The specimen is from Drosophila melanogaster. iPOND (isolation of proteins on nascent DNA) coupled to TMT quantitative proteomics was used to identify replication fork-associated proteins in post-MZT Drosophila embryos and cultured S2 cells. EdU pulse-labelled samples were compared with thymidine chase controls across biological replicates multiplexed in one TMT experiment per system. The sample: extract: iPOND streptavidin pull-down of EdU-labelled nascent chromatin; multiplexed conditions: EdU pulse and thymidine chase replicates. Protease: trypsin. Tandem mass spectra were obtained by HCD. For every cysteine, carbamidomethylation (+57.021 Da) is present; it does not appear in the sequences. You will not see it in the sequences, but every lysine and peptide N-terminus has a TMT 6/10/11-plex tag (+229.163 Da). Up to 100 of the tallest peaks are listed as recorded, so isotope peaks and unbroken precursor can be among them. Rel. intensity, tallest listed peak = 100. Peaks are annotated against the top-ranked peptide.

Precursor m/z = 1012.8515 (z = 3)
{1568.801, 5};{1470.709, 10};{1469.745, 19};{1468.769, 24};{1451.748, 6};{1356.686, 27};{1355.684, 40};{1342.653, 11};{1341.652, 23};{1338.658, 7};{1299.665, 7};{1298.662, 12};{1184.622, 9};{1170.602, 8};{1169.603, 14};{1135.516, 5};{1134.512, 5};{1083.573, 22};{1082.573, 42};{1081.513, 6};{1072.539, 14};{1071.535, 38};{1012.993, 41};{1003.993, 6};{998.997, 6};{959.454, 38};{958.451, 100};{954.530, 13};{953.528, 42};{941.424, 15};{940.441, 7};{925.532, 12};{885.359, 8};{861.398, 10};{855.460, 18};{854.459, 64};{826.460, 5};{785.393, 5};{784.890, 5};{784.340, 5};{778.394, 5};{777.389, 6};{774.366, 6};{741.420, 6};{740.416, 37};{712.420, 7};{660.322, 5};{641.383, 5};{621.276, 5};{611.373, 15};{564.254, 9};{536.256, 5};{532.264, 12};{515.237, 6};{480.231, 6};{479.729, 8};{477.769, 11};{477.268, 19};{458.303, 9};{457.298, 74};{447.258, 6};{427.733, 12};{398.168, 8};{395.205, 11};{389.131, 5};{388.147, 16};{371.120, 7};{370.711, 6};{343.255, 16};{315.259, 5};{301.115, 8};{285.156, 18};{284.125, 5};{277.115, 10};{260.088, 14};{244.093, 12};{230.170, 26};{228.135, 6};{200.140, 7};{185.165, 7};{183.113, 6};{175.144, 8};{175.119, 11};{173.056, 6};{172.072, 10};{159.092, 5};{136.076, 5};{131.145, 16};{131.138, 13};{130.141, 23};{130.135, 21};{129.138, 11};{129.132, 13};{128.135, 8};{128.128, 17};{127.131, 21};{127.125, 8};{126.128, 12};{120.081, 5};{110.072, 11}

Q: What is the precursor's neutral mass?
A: The calculation (m/z − 1.00728) × 3 returns 3035.533 Da.

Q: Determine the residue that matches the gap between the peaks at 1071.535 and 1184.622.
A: Observed 113.087, residue mass 113.084, matched to leucine or isoleucine (L/I).

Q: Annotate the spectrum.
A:
imm H 110.072
reporter ion 126.128
reporter ion 127.125
reporter ion 127.131
reporter ion 128.128
reporter ion 128.135
reporter ion 129.132
reporter ion 129.138
reporter ion 130.135
reporter ion 130.141
reporter ion 131.138
reporter ion 131.145
imm Y 136.076
int GN 172.072
int GD 173.056
y1 175.119
int QV-CO 200.140
int QV 228.135
whole tag 230.170
int EN 244.093
int SGD 260.088
int PGE 284.125
int IGN 285.156
int GEN 301.115
a1 315.259
b1 343.255
int SGDQ 388.147
int ESGD 389.131
y3 395.205
int NPGE 398.168
b2 457.298
b2 M+1 458.303
y8++ 479.729
y8++ M+1 480.231
y4-NH3 515.237
y4 532.264
int PSNQH 564.254
b4 611.373
int PSNQHG 621.276
y5 660.322
a5 712.420
b5 740.416
b5 M+1 741.420
y6 774.366
a6 826.460
b6 854.459
b6 M+1 855.460
y7 861.398
a7 925.532
y8-H2O 940.441
y8-NH3 941.424
b7 953.528
b7 M+1 954.530
y8 958.451
y8 M+1 959.454
y9 1071.535
y9 M+1 1072.539
b8 1082.573
b8 M+1 1083.573
b9 1169.603
b9 M+1 1170.602
y10 1184.622
y11 1298.662
y11 M+1 1299.665
y12-NH3 1338.658
b11 1341.652
b11 M+1 1342.653
y12 1355.684
y12 M+1 1356.686
y13-NH3 1451.748
y13 1468.769

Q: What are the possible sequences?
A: LNPGENVESGDQVIGNILPSNQHGYR
Match confidence: 0.99
Close rivals: none

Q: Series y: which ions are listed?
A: y1, y3, y4, y5, y6, y7, y8, y9, y10, y11, y12 and y13.